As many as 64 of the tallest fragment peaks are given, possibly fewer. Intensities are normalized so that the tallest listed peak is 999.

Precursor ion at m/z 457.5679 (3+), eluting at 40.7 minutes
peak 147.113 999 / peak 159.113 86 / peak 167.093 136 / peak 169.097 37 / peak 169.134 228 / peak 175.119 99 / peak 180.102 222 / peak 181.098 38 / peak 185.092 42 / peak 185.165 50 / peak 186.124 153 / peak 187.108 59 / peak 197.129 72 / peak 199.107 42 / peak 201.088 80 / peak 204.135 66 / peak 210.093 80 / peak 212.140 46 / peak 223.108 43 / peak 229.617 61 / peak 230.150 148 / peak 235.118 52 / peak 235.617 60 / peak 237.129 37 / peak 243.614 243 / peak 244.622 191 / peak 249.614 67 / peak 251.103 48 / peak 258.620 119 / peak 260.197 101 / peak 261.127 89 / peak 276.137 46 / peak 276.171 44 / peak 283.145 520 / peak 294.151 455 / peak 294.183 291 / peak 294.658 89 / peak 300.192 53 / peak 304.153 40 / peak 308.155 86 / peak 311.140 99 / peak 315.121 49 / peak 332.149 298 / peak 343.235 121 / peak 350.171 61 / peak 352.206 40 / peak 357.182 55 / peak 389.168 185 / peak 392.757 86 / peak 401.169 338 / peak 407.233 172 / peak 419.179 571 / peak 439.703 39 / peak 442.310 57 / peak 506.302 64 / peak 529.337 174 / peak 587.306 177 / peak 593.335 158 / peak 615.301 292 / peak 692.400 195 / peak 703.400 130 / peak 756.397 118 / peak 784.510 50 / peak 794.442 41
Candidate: HH(+57.02)SPVYSVIM(+15.99)K
ID confidence: very low
Other contenders: H(+57.02)HSPVYSVIM(+15.99)K, very low; (+57.02)-HHSPVYSVIM(+15.99)K, very low
Localization is not certain.
Observed mass: 1369.682 Da
Peak annotations (top candidate): 147.113 y1, 159.113 int(SV-CO), 169.097 int(SV-H2O), 169.134 int(PV-CO), 185.092 int(SP), 187.108 int(SV), 197.129 int(PV), 201.088 b3-H2O^2+, 210.093 b3^2+, 223.108 int(YS-CO), 230.150 y2-CH4SO, 249.614 b4-H2O^2+, 251.103 int(YS), 258.620 b4^2+, 261.127 int(IM(+15.99)), 276.137 y2-H2O, 294.151 y2, 300.192 int(SVI), 304.153 a2, 308.155 b5^2+, 332.149 b2, 343.235 y3-CH4SO, 350.171 int(VYS), 401.169 b3-H2O, 407.233 y3, 419.179 b3, 506.302 y4, 529.337 y5-CH4SO, 587.306 a5, 593.335 y5, 615.301 b5, 692.400 y6-CH4SO, 756.397 y6

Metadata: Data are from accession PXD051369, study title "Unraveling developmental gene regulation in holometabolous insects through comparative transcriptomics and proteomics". The sample was prepared from Bombyx mori. Experimental condition: material: whole animal; time: egg, freshly laid (white); stage: egg. For digestion, trypsin was used. Which instrument and fragmentation? Orbitrap Exploris 480 and HCD.